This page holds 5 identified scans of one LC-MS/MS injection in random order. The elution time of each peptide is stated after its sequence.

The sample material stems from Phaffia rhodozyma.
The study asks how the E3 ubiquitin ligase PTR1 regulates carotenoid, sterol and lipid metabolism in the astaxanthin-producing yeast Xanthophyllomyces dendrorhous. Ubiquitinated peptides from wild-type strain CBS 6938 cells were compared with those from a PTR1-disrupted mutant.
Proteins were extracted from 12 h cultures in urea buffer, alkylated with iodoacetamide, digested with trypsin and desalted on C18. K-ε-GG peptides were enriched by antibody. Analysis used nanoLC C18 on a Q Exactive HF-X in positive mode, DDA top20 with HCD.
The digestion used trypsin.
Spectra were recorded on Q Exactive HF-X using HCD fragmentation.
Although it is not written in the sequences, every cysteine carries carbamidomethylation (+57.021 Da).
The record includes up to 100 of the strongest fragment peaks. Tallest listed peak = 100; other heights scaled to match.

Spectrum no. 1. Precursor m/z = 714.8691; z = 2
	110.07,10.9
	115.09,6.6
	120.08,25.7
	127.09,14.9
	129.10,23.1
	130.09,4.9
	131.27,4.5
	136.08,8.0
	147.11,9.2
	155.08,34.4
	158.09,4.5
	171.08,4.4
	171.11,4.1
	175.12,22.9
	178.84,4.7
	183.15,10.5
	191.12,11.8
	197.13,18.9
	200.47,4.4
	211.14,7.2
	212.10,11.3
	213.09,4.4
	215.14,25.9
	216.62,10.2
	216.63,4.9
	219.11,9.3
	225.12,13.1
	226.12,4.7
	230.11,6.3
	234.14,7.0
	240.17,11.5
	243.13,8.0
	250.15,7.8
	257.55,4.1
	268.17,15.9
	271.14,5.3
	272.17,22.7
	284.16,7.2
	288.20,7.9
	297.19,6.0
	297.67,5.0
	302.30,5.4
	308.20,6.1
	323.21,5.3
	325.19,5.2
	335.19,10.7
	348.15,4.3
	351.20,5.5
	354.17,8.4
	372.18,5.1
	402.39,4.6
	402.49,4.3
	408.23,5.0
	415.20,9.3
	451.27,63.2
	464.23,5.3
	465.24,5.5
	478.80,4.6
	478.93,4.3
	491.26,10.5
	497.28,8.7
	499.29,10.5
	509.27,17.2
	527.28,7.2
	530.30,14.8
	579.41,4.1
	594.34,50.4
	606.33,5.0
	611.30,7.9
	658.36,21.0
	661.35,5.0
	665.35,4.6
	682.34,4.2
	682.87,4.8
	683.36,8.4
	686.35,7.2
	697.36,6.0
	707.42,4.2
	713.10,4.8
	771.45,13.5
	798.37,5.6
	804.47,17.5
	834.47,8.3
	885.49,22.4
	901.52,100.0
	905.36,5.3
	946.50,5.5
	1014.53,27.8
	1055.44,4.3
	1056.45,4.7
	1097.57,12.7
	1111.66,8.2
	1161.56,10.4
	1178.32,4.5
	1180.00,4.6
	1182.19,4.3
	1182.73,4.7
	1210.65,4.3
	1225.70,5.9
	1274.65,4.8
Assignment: GPLM[+15.9949]ENLQNQLR (0.99)
Explained peaks:
  127.09 a2
  155.08 b2
  158.09 y1-NH3
  175.12 y1
  240.17 a3
  250.15 b3-H2O
  268.17 b3
  288.20 y2
  351.20 b4-CH4SO
  415.20 b4
  530.30 y4
  658.36 y5
  682.87 prec-CH4SO²⁺
  686.35 y11²⁺
  771.45 y6
  885.49 y7
  1014.53 y8
  1097.57 y9-CH4SO
  1161.56 y9
  1210.65 y10-CH4SO
  1274.65 y10
Likely co-fragmented peptide: TTGGPLPPLPPPQR/2 at m/z 714.41, with y4 497.28, b6 527.28, y5 594.34, y6 707.42, y7 804.47, b9 834.47, y8 901.52, y10 1111.66, y12 1225.70
RT: 61.3 min

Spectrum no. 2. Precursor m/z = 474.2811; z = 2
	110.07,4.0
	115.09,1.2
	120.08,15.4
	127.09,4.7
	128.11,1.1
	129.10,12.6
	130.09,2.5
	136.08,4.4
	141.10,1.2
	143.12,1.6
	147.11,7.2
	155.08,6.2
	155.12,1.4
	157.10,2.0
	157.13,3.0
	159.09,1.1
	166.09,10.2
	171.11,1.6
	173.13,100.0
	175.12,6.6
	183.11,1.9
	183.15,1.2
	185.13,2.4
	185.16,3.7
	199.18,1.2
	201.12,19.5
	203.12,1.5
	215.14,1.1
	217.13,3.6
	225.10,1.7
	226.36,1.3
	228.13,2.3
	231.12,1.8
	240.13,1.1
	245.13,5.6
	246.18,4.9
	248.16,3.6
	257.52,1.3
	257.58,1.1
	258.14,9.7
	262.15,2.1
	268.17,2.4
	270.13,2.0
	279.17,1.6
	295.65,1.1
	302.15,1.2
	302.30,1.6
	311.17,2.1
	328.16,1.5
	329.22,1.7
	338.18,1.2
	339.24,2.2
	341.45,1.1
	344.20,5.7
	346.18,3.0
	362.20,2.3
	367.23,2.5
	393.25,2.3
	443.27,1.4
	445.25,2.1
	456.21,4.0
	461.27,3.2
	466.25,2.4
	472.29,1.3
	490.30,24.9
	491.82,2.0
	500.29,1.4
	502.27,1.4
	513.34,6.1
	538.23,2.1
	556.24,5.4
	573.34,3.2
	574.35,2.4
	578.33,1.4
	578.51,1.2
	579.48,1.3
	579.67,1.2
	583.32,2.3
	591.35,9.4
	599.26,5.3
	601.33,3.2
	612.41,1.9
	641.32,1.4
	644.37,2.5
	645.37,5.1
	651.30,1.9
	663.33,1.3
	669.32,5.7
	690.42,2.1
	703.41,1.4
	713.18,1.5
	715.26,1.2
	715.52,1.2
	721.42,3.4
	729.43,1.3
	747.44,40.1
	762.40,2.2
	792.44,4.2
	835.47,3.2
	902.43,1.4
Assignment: SLGVTPFVK (0.99)
Explained peaks:
  120.08 F immonium
  129.10 y1-H2O
  130.09 y1-NH3
  143.12 LG-CO internal
  147.11 y1
  157.10 GV internal
  171.11 LG internal
  173.13 a2
  183.11 b2-H2O
  201.12 b2
  217.13 PF-CO internal
  240.13 b3-H2O
  245.13 PF internal
  246.18 y2
  258.14 b3
  328.16 TPF-H2O internal
  344.20 PFV internal
  346.18 TPF internal
  393.25 y3
  445.25 VTPF internal
  472.29 y4-H2O
  490.30 y4
  573.34 y5-H2O
  591.35 y5
  690.42 y6
  729.43 y7-H2O
  747.44 y7
RT: 64.4 min

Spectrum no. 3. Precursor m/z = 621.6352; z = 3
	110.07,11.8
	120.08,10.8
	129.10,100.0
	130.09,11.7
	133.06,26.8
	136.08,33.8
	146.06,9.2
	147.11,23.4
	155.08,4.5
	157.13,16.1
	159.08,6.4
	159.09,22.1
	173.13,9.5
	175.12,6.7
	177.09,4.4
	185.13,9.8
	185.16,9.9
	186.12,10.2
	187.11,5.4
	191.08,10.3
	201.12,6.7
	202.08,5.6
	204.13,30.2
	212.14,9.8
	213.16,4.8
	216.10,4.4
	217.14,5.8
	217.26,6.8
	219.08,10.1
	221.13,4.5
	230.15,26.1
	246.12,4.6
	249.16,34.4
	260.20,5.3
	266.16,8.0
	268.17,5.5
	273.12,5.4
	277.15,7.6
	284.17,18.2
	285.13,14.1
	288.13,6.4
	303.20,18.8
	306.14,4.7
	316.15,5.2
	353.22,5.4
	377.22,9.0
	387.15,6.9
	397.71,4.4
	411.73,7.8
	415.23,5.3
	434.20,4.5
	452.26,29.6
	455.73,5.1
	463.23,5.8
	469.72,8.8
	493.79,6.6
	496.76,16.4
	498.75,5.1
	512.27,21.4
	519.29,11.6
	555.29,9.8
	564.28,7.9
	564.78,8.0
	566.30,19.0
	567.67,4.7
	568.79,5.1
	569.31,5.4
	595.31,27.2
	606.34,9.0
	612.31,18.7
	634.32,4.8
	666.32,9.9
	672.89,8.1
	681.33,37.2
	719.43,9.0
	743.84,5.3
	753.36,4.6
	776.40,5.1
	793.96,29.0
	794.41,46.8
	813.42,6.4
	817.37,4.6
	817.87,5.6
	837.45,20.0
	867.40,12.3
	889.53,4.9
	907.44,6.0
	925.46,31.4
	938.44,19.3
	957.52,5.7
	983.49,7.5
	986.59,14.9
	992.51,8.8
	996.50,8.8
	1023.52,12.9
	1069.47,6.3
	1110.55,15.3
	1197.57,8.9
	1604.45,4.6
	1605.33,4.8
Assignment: TKFTGMSNAMLDNPAHK (0.99)
Explained peaks:
  110.07 H immonium
  120.08 F immonium
  129.10 y1-H2O
  130.09 y1-NH3
  147.11 y1
  212.14 b2-H2O
  230.15 b2
  266.16 y2-H2O
  273.12 SNA internal
  284.17 y2
  288.13 FTG-H2O internal
  306.14 FTG internal
  377.22 b3
  397.71 y7²⁺
  434.20 b8²⁺
  452.26 y4
  463.23 y8²⁺
  469.72 b9²⁺
  498.75 y9²⁺
  566.30 y5
  666.32 b6
  681.33 y6
  743.84 y14²⁺
  753.36 b7
  776.40 y7-H2O
  817.37 y15²⁺
  817.87 y15²⁺ M+1
  867.40 b8
  907.44 y8-H2O
  925.46 y8
  938.44 b9
  996.50 y9
  1069.47 b10
  1197.57 y11
RT: 51.7 min

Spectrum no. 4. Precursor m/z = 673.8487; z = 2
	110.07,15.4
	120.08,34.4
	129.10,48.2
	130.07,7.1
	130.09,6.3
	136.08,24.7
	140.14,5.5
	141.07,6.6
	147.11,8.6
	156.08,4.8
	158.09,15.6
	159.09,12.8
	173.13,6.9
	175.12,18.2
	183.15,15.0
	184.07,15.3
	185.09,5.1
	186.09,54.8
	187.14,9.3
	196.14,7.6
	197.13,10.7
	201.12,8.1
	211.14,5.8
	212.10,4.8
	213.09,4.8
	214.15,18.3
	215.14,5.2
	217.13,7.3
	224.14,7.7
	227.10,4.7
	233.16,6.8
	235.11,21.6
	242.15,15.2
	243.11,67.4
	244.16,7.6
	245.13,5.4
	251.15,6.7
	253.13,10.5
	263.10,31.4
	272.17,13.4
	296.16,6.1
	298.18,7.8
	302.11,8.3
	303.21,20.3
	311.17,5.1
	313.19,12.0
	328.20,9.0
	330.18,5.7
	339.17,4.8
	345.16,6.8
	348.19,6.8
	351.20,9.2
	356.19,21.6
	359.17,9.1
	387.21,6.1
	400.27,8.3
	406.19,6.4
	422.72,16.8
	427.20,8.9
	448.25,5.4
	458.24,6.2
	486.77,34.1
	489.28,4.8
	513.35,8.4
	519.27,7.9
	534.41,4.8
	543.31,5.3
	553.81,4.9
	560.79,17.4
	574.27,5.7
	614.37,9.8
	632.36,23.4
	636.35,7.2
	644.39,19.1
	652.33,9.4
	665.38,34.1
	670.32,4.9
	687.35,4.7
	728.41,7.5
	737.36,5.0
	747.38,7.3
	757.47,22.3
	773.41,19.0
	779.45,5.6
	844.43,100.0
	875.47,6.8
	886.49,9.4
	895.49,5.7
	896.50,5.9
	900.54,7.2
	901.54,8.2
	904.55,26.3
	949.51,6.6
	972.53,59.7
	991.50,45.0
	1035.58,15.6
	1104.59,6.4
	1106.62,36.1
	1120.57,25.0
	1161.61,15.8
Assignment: NAGLFPDIIACR (0.99)
Explained peaks:
  120.08 F immonium
  158.09 a2
  175.12 y1
  186.09 b2
  243.11 b3
  328.20 a4
  339.17 b4-NH3
  356.19 b4
  406.19 y3
  422.72 y7²⁺
  458.24 IIAC internal
  519.27 y4
  632.36 y5
  670.32 PDIIAC internal
  747.38 y6
  844.43 y7
  991.50 y8
  1104.59 y9
  1161.61 y10
Likely co-fragmented peptide: QLAMFLMLKPR/2 at m/z 674.39, with b2 242.15, y2 272.17, b3 313.19, y3 400.27, y4 513.35, y5 644.39, y6 757.47, y7 904.55, y8 1035.58, y9 1106.62
RT: 86.0 min

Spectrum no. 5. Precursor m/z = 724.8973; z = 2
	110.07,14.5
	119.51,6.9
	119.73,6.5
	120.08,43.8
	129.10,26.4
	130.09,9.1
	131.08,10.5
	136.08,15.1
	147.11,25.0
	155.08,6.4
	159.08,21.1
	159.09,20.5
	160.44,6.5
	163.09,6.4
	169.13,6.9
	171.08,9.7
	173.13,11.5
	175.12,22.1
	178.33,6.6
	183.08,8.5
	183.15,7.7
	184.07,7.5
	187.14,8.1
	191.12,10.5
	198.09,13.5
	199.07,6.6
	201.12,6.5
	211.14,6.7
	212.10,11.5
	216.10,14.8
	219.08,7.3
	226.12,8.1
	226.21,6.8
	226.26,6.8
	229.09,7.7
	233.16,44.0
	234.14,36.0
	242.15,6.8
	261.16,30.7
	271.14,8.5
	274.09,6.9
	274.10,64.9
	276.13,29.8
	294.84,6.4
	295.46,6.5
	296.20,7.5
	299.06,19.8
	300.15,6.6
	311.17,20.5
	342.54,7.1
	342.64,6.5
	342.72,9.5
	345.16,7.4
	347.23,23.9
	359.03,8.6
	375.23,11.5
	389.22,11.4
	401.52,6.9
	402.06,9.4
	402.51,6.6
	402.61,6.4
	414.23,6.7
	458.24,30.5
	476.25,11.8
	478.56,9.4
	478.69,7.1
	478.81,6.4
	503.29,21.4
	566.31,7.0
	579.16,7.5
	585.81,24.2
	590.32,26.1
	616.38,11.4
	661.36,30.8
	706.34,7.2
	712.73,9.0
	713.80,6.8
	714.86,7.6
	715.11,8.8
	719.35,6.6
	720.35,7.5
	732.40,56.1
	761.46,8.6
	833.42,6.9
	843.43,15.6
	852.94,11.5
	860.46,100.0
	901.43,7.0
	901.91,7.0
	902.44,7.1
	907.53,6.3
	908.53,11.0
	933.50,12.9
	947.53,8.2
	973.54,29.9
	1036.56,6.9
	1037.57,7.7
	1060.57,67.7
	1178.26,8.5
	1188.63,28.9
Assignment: IFQSIQAASQSIR (0.99)
Explained peaks:
  120.08 F immonium
  131.08 AS-CO internal
  159.08 AS internal
  173.13 SI-CO internal
  175.12 y1
  198.09 QS-H2O internal
  201.12 SI internal
  216.10 QS internal
  233.16 a2
  242.15 IQ internal
  261.16 b2
  271.14 QAA internal
  276.13 FQ internal
  375.23 y3
  389.22 b3
  458.24 b4-H2O
  476.25 b4
  503.29 y4
  585.81 y11-H2O²⁺
  590.32 y5
  661.36 y6
  732.40 y7
  843.43 y8-NH3
  860.46 y8
  973.54 y9
  1060.57 y10
  1188.63 y11
RT: 71.2 min